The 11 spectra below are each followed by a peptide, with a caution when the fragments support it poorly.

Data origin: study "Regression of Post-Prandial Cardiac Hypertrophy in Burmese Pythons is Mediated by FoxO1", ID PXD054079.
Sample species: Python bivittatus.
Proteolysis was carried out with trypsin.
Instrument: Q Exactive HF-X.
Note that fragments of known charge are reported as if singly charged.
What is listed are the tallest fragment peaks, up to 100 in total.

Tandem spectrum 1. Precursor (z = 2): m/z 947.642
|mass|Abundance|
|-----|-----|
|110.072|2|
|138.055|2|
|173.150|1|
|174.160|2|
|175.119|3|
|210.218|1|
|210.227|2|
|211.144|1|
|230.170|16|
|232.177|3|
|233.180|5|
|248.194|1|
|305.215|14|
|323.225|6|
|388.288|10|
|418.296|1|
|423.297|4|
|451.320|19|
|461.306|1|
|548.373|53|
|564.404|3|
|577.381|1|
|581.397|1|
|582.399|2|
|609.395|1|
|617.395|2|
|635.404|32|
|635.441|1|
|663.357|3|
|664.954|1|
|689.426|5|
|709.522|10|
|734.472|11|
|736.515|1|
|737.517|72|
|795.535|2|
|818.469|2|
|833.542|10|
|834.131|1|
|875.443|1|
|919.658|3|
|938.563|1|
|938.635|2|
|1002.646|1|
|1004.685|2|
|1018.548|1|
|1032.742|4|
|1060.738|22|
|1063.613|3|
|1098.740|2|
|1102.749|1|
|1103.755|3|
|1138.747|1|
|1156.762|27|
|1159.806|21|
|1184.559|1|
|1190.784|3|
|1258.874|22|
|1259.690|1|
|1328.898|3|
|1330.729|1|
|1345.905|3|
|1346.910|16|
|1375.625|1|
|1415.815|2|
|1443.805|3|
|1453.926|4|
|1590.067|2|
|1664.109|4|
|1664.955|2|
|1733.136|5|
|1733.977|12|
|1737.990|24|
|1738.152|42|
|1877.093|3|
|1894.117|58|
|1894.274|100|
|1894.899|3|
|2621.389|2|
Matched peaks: 451.32 = y_1, 548.37 = y_2, 635.40 = y_3, 734.47 = y_4, 833.54 = y_5, 1156.76 = y_8, 737.52 = b_1, 1060.74 = b_4, 1159.81 = b_5, 1258.87 = b_6, 1345.91 = b_7, 617.40 = y_3-H2O, 1138.75 = y_8-H2O, 709.52 = a_1, 919.66 = a_3, 1032.74 = a_4, 938.64 = precursor-NH3^2+, 211.14 = int. PL, 423.30 = int. PLIV, 609.40 = int. PLIVVS, 305.22 = whole tag, 1346.91 = b_7 M+1
Best hit: (tmtpro)-K(tmtpro)PLIVVSPK(tmtpro) picked at isotope +1
Estimated probability: 0.99

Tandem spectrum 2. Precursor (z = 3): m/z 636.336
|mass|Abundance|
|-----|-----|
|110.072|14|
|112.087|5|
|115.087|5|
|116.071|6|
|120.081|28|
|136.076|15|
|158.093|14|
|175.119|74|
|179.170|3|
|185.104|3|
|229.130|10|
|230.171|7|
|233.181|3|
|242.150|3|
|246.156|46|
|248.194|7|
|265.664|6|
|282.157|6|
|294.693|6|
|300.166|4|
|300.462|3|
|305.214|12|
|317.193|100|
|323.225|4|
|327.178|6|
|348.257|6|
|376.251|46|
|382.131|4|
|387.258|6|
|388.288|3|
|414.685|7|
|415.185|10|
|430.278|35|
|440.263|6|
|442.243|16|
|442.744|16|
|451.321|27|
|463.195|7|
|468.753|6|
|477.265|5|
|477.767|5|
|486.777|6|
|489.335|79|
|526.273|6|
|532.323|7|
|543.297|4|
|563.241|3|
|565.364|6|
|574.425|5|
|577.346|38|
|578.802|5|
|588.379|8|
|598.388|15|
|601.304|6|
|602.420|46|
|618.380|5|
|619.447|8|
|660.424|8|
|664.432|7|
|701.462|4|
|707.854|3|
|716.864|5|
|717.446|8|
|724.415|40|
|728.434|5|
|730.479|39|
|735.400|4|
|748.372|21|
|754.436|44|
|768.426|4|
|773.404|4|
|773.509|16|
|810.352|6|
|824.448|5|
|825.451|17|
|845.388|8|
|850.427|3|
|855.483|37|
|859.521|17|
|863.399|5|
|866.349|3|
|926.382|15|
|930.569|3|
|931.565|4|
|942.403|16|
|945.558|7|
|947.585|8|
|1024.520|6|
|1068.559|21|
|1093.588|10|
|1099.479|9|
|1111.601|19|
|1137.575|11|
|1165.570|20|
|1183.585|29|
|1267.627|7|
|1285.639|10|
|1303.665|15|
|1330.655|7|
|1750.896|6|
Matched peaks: 175.12 = y_1, 246.16 = y_2, 317.19 = y_3, 430.28 = y_4, 577.35 = y_5, 724.42 = y_6, 1024.52 = y_9, 376.25 = b_1, 489.34 = b_2, 602.42 = b_3, 730.48 = b_4, 1068.56 = b_7, 1183.59 = b_8, 1330.66 = b_9, 158.09 = y_1-NH3, 229.13 = y_2-NH3, 300.17 = y_3-NH3, 1165.57 = b_8-H2O, 348.26 = a_1, 574.43 = a_3, 242.15 = int. LQ, 112.09 = Imm-R-NH3, 120.08 = Imm-F, 305.21 = whole tag
Best hit: (tmtpro)-ALLQEANDFFIAAR and an aluminium ion in place of three protons (+23.958 Da), position not fixed by the fragments
Estimated probability: 0.90

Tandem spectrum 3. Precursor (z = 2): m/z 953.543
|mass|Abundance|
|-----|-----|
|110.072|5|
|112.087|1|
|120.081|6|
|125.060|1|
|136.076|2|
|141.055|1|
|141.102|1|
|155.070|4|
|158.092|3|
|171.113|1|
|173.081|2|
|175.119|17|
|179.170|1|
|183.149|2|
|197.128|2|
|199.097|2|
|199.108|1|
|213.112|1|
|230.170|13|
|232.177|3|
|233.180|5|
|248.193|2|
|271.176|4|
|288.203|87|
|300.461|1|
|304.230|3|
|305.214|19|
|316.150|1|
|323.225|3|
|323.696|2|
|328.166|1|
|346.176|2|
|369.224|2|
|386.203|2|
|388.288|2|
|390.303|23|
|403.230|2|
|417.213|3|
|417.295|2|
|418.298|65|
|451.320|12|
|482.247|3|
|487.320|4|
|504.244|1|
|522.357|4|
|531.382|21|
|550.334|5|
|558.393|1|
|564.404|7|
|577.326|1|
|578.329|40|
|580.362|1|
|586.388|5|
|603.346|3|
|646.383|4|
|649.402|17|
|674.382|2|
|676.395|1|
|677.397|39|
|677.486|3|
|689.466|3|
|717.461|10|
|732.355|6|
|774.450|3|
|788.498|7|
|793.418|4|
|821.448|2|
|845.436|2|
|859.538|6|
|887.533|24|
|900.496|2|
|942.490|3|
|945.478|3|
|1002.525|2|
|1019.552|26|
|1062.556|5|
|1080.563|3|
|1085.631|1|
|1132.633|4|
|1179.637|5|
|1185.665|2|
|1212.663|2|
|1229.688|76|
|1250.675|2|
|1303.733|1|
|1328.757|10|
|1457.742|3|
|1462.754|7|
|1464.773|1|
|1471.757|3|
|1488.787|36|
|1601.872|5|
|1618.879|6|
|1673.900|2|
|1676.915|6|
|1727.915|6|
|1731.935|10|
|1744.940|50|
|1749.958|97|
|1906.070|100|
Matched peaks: 175.12 = y_1, 288.20 = y_2, 403.23 = y_3, 603.35 = y_5, 674.38 = y_6, 821.45 = y_7, 1019.55 = y_9, 1132.63 = y_10, 1229.69 = y_11, 1328.76 = y_12, 1488.79 = y_13, 418.30 = b_1, 578.33 = b_2, 677.40 = b_3, 774.45 = b_4, 887.53 = b_5, 1085.63 = b_7, 1303.73 = b_9, 1618.88 = b_12, 158.09 = y_1-NH3, 271.18 = y_2-NH3, 386.20 = y_3-NH3, 1002.53 = y_9-NH3, 1212.66 = y_11-NH3, 1471.76 = y_13-NH3, 390.30 = a_1, 550.33 = a_2, 649.40 = a_3, 859.54 = a_5, 1906.07 = precursor, 171.11 = int. PT-CO, 197.13 = int. VP, 199.11 = int. PT, 316.15 = int. SLN(deam), 328.17 = int. PTF-H2O, 346.18 = int. PTF, 417.21 = int. PTFA, 504.24 = int. PTFAS, 112.09 = Imm-R-NH3, 120.08 = Imm-F, 305.21 = whole tag
Best hit: (tmtpro)-IC(cam)VPIPTFASLN(deam)LR
Estimated probability: 0.99

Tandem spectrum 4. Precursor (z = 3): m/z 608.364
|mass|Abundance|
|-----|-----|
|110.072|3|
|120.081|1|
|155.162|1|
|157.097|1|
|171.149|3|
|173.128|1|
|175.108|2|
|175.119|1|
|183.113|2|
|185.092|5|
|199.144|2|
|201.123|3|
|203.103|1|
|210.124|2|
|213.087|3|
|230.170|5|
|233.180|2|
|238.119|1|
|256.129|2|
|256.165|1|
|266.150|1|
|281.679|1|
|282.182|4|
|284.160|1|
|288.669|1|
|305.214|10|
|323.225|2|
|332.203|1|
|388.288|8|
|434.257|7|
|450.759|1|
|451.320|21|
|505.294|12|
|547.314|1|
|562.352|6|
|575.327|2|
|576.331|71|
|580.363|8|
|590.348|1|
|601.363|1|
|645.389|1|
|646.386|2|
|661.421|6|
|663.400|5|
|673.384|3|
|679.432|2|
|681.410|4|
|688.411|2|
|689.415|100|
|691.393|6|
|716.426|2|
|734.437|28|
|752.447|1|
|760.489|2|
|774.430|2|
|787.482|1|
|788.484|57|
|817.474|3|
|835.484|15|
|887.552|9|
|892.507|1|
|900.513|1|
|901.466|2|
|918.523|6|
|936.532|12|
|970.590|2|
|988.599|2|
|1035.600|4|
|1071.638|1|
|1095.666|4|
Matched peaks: no assignments
Best hit: not identified

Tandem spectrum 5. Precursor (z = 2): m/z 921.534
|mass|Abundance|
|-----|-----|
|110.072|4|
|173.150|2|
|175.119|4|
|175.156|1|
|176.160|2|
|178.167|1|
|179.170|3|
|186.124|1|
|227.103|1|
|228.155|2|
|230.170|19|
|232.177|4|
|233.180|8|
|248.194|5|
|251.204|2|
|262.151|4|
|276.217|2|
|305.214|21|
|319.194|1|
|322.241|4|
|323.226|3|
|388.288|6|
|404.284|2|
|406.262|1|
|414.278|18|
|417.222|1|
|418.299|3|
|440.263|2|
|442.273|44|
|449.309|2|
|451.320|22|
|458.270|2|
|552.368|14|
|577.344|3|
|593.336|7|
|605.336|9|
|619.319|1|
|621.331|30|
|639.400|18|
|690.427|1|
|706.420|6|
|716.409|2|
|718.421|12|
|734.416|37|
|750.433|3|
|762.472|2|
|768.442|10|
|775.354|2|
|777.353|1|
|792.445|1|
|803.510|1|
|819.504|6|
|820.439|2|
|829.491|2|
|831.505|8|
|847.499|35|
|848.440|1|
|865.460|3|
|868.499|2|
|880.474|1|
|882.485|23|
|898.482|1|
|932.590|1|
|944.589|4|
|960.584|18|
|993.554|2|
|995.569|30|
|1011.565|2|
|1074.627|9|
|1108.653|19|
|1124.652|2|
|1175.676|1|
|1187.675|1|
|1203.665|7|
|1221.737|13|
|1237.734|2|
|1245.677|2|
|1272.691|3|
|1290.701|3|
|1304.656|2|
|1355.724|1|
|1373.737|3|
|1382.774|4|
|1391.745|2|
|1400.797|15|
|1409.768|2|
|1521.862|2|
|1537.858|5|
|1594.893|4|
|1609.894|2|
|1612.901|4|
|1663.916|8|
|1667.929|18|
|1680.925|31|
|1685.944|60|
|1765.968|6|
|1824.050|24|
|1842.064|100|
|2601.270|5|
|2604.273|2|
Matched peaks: no assignments
Best hit: unknown

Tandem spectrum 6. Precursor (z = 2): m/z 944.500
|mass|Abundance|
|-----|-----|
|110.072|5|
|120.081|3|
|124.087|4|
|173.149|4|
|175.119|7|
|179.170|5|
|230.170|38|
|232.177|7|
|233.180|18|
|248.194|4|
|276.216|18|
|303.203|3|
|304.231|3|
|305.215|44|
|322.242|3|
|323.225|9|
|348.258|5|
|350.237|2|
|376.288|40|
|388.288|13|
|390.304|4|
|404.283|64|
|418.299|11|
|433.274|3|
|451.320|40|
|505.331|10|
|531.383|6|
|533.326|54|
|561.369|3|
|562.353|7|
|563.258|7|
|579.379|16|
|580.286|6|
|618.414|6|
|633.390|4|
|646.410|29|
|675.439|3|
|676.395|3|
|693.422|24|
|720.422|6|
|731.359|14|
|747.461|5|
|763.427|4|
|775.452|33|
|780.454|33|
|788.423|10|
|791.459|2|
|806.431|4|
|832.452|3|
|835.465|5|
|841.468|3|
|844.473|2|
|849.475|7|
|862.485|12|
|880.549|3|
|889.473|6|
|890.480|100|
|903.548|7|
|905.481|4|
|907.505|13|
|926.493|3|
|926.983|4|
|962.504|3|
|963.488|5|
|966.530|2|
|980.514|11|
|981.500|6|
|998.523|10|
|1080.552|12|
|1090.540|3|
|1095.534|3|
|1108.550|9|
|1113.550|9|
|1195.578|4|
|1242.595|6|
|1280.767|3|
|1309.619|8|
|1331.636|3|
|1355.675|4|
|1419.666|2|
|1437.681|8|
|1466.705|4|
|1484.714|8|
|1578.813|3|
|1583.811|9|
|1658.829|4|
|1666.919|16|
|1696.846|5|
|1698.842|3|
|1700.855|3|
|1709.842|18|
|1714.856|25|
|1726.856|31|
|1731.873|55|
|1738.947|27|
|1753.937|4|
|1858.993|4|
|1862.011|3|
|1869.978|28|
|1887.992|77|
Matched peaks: 451.32 = y_1, 579.38 = y_2, 693.42 = y_3, 780.45 = y_4, 998.52 = y_5, 1113.55 = y_6, 1242.60 = y_7, 1355.68 = y_8, 1484.71 = y_9, 404.28 = b_1, 533.33 = b_2, 646.41 = b_3, 775.45 = b_4, 890.48 = b_5, 1108.55 = b_6, 1195.58 = b_7, 1309.62 = b_8, 1437.68 = b_9, 561.37 = y_2-H2O, 562.35 = y_2-NH3, 676.40 = y_3-NH3, 763.43 = y_4-NH3, 980.51 = y_5-H2O, 981.50 = y_5-NH3, 1095.53 = y_6-H2O, 1466.71 = y_9-H2O, 1090.54 = b_6-H2O, 1419.67 = b_9-H2O, 376.29 = a_1, 505.33 = a_2, 618.41 = a_3, 747.46 = a_4, 862.49 = a_5, 1080.55 = a_6, 1887.99 = precursor, 305.22 = whole tag
Best hit: (tmtpro)-VELEDW(diox)SNQK(tmtpro)
Estimated probability: 0.90

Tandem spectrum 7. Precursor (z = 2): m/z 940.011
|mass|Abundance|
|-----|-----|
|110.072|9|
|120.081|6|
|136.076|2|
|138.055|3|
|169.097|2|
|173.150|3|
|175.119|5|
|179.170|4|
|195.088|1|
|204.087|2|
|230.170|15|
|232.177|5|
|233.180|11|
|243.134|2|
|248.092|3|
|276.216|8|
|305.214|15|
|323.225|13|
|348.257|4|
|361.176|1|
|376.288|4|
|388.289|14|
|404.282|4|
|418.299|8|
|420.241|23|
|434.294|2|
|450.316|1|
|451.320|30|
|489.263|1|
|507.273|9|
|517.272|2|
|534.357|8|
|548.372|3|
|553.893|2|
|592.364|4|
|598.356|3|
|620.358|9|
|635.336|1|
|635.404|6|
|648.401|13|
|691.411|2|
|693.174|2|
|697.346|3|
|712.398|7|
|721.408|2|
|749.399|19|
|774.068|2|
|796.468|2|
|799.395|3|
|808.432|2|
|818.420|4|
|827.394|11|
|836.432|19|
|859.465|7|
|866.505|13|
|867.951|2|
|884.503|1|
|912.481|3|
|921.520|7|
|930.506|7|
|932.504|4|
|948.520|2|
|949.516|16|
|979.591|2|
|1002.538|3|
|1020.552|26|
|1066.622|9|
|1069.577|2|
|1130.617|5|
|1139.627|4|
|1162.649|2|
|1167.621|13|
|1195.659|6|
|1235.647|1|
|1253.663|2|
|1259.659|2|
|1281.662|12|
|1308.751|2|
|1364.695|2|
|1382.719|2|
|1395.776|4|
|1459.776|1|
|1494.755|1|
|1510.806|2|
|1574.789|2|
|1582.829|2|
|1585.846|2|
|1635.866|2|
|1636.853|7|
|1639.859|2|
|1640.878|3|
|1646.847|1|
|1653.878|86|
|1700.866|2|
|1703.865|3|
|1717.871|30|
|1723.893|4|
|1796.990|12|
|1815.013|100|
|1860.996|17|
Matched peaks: 451.32 = y_1, 598.36 = y_2, 712.40 = y_3, 859.47 = y_4, 930.51 = y_5, 1130.62 = y_7, 1259.66 = y_8, 1459.78 = y_10, 420.24 = b_1, 507.27 = b_2, 620.36 = b_3, 749.40 = b_4, 836.43 = b_5, 949.52 = b_6, 1020.55 = b_7, 1167.62 = b_8, 1281.66 = b_9, 434.29 = y_1-NH3, 534.36 = y_2-CH4SO, 648.40 = y_3-CH4SO, 866.51 = y_5-CH4SO, 979.59 = y_6-CH4SO, 1066.62 = y_7-CH4SO, 1195.66 = y_8-CH4SO, 1308.75 = y_9-CH4SO, 1395.78 = y_10-CH4SO, 489.26 = b_2-H2O, 818.42 = b_5-H2O, 1002.54 = b_7-H2O, 1364.70 = b_10-CH4SO, 592.36 = a_3, 721.41 = a_4, 808.43 = a_5, 921.52 = a_6, 1139.63 = a_8, 1253.66 = a_9, 120.08 = Imm-F, 305.21 = whole tag
Best hit: (tmtpro)-N(deam)SLESLAFNM(ox)K(tmtpro)
Estimated probability: 0.99

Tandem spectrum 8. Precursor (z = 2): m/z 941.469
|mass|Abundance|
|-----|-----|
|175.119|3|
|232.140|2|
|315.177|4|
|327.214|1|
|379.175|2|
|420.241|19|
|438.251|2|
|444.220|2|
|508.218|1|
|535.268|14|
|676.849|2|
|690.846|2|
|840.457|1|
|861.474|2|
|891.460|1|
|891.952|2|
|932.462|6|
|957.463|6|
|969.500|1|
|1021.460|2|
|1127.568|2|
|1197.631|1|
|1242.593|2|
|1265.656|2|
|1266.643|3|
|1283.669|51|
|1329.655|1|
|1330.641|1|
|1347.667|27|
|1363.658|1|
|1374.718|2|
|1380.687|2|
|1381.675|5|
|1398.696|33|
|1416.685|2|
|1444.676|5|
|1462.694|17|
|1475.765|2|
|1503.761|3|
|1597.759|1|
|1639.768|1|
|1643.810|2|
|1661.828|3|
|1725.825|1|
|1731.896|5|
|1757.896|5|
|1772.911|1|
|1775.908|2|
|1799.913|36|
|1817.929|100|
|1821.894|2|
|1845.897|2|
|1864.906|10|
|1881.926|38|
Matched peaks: 175.12 = y_1, 232.14 = y_2, 379.18 = y_3, 508.22 = y_4, 1021.46 = y_9, 1347.67 = y_12, 1462.69 = y_13, 420.24 = b_1, 535.27 = b_2, 861.47 = b_5, 1374.72 = b_10, 1503.76 = b_11, 315.18 = y_3-CH4SO, 444.22 = y_4-CH4SO, 957.46 = y_9-CH4SO, 1283.67 = y_12-CH4SO, 1329.66 = y_12-H2O, 1330.64 = y_12-NH3, 1398.70 = y_13-CH4SO, 1444.68 = y_13-H2O, 1643.81 = b_13-CH4SO, 1475.77 = a_11, 932.46 = precursor-H2O^2+, 1881.93 = precursor, 327.21 = int. GIR
Best hit: (tmtpro)-DN(deam)GIRPSSLEEM(ox)GR
Estimated probability: 0.99

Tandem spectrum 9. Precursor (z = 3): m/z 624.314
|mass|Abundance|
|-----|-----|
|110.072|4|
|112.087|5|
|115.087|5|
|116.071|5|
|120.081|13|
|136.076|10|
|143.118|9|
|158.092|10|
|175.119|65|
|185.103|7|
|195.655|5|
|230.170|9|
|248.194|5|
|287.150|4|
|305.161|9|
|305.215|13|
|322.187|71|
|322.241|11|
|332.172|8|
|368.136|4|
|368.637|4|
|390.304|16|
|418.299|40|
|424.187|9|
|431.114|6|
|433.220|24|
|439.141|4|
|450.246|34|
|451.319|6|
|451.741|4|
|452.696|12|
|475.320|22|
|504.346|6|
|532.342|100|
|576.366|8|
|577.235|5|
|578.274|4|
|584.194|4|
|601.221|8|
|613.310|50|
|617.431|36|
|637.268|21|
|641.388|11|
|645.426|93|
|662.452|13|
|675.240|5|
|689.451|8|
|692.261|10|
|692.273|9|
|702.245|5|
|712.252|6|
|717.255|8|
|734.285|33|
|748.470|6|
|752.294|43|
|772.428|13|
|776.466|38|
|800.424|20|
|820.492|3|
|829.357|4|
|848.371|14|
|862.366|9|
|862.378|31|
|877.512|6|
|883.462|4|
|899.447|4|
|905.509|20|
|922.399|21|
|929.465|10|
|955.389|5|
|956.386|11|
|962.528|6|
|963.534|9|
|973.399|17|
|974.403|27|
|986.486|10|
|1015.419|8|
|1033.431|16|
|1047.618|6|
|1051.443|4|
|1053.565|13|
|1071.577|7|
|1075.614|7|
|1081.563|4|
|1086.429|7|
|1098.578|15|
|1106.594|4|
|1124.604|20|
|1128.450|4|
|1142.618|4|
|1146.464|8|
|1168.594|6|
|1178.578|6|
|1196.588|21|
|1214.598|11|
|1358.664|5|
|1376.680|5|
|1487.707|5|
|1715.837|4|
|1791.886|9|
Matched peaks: 175.12 = y_1, 322.19 = y_2, 450.25 = y_3, 613.31 = y_4, 752.29 = y_5, 922.40 = y_7, 1051.44 = y_8, 418.30 = b_1, 576.37 = b_3, 689.45 = b_4, 820.49 = b_5, 158.09 = y_1-NH3, 305.16 = y_2-NH3, 433.22 = y_3-NH3, 734.29 = y_5-H2O, 368.14 = y_5-NH3^2+, 424.19 = y_6-H2O^2+, 452.70 = y_7-H2O^2+, 1033.43 = y_8-H2O, 390.30 = a_1, 431.11 = int. D(al)YQ, 439.14 = int. EGLD(al), 112.09 = Imm-R-NH3, 120.08 = Imm-F, 136.08 = Imm-Y, 305.22 = whole tag
Best hit: (tmtpro)-ITGLMEGLDYQFR and an aluminium ion in place of three protons (+23.958 Da), position not fixed by the fragments
Estimated probability: 0.90

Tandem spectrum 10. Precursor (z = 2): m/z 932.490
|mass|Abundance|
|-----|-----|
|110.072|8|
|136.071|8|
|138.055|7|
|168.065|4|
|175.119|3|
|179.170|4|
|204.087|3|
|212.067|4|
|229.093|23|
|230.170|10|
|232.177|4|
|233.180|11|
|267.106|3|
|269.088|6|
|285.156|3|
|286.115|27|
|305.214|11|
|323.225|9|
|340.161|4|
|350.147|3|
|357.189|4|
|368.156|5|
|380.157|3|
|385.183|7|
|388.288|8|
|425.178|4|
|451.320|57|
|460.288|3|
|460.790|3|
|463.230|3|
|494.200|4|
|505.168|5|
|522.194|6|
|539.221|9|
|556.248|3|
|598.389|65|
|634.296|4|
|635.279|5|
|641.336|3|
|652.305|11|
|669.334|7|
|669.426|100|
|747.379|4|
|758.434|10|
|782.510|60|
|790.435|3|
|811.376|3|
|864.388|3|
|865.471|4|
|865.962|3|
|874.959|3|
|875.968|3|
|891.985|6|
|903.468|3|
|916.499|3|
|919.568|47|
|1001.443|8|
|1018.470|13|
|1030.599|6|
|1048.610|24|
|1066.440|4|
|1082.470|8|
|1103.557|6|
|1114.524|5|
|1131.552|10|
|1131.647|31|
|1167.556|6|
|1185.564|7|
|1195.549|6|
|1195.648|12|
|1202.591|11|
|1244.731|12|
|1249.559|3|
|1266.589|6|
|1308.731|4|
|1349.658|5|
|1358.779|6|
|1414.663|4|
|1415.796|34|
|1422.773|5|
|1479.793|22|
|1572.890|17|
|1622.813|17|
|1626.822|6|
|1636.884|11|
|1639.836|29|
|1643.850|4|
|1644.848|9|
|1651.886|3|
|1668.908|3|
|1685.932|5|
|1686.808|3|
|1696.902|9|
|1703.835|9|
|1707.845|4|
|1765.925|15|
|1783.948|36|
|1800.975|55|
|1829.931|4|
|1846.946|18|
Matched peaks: 451.32 = y_1, 598.39 = y_2, 669.43 = y_3, 782.51 = y_4, 919.57 = y_5, 1048.61 = y_6, 1195.65 = y_7, 1308.73 = y_8, 1422.77 = y_9, 1479.79 = y_10, 229.09 = b_2, 286.12 = b_3, 385.18 = b_4, 556.25 = b_6, 669.33 = b_7, 1082.47 = b_10, 1195.55 = b_11, 1266.59 = b_12, 1030.60 = y_6-H2O, 1131.65 = y_7-CH4SO, 1244.73 = y_8-CH4SO, 1358.78 = y_9-CH4SO, 1415.80 = y_10-CH4SO, 1685.93 = y_13-CH4SO, 212.07 = b_2-NH3, 269.09 = b_3-NH3, 368.16 = b_4-NH3, 425.18 = b_5-NH3, 539.22 = b_6-NH3, 652.31 = b_7-NH3, 1018.47 = b_10-CH4SO, 1131.55 = b_11-CH4SO, 1202.59 = b_12-CH4SO, 1249.56 = b_12-NH3, 1349.66 = b_13-CH4SO, 357.19 = a_4, 641.34 = a_7, 1167.56 = a_11, 285.16 = int. GNL, 110.07 = Imm-H, 305.21 = whole tag
Best hit: NNGVGNLM(ox)EHLAFK(tmtpro)
Estimated probability: 0.99

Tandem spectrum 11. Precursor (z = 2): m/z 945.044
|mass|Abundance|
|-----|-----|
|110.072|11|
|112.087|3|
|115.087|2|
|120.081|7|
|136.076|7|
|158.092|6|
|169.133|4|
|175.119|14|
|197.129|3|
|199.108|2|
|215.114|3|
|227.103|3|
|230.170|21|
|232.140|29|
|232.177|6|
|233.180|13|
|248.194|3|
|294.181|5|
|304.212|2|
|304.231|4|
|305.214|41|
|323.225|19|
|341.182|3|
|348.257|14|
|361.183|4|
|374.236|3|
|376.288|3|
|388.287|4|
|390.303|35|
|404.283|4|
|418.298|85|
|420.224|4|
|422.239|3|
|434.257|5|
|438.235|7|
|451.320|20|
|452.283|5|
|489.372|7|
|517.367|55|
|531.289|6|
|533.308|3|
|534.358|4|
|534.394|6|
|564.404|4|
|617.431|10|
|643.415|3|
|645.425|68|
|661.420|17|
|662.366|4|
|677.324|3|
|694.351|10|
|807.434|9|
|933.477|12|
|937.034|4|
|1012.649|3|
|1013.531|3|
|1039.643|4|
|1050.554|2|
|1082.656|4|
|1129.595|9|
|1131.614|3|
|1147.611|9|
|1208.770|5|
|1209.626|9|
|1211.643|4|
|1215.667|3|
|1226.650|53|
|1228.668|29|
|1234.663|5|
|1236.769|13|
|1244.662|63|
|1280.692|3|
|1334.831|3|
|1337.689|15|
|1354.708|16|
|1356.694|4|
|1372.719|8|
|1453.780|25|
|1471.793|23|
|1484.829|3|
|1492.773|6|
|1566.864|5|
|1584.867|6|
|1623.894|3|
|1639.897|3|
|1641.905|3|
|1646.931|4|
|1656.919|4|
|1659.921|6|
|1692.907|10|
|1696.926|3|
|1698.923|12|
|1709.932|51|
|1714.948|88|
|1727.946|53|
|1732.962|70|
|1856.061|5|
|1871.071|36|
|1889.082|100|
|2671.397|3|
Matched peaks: 175.12 = y_1, 232.14 = y_2, 361.18 = y_3, 531.29 = y_5, 694.35 = y_6, 807.43 = y_7, 1147.61 = y_10, 1244.66 = y_11, 1372.72 = y_12, 1471.79 = y_13, 418.30 = b_1, 517.37 = b_2, 645.43 = b_3, 1082.66 = b_7, 158.09 = y_1-NH3, 215.11 = y_2-NH3, 677.32 = y_6-NH3, 1129.60 = y_10-H2O, 1226.65 = y_11-H2O, 1354.71 = y_12-H2O, 1453.78 = y_13-H2O, 390.30 = a_1, 489.37 = a_2, 617.43 = a_3, 1889.08 = precursor, 341.18 = int. P(ox)VQ, 438.24 = int. VQPP(ox), 112.09 = Imm-R-NH3, 136.08 = Imm-Y, 305.21 = whole tag
Best hit: (tmtpro)-LVQPP(ox)VQIYGLEGR
Estimated probability: 0.30
Close rivals: (tmtpro)-LVQP(ox)PVQIYGLEGR (0.05)
Same sequence; the site is what is uncertain.